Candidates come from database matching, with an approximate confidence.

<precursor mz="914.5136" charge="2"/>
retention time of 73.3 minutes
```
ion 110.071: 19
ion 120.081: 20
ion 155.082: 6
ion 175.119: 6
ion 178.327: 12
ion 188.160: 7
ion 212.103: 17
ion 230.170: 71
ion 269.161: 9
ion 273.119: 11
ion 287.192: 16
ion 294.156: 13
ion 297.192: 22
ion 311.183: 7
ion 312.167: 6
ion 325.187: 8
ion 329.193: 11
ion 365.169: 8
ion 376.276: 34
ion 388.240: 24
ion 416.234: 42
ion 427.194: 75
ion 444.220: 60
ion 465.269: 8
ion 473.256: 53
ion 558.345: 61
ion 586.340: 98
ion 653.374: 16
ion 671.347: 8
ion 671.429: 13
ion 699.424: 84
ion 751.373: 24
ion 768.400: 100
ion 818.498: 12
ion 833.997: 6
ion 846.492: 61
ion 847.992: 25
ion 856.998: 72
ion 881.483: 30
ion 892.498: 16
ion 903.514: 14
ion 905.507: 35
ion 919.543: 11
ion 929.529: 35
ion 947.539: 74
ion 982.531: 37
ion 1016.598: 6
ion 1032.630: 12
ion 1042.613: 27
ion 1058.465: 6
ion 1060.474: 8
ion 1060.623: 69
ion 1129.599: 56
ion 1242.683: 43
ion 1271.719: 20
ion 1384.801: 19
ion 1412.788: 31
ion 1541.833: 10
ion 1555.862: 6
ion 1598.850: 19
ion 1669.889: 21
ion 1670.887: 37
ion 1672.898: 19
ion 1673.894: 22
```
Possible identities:
- (+229.16)-GEGILFTLPGGIPGRD [secure]
Mass error: +1.8 ppm | Matched intensity: 77% | Observed mass: 1827.013 Da | Cleavage: one end was not made by the enzyme | Stretches of unproven order: P13-R15
Identified fragments: 120.08 imm F | 155.08 PG internal | 212.10 PGG internal | 230.17 cleaved tag | 273.12 y2-NH3 | 287.19 b1 | 311.18 PGR internal | 325.19 LPGG internal | 388.24 a2 | 416.23 b2 | 427.19 y4-NH3 | 444.22 y4 | 473.26 b3 | 558.35 a4 | 586.34 b4 | 671.35 y7 | 671.43 a5 | 699.42 b5 | 751.37 y8-NH3 | 768.40 y8 | 818.50 a6 | 846.49 b6 | 847.99 b15++ | 881.48 y9 | 905.51 prec-H2O++ | 919.54 a7 | 929.53 b7-H2O | 947.54 b7 | 982.53 y10 | 1032.63 a8 | 1042.61 b8-H2O | 1060.62 b8 | 1129.60 y11 | 1242.68 y12 | 1271.72 b11 | 1384.80 b12 | 1412.79 y14 | 1541.83 y15

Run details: Sample origin: Mus musculus. Digestion protease: trypsin. Measurements were performed with Orbitrap Fusion Lumos as the instrument.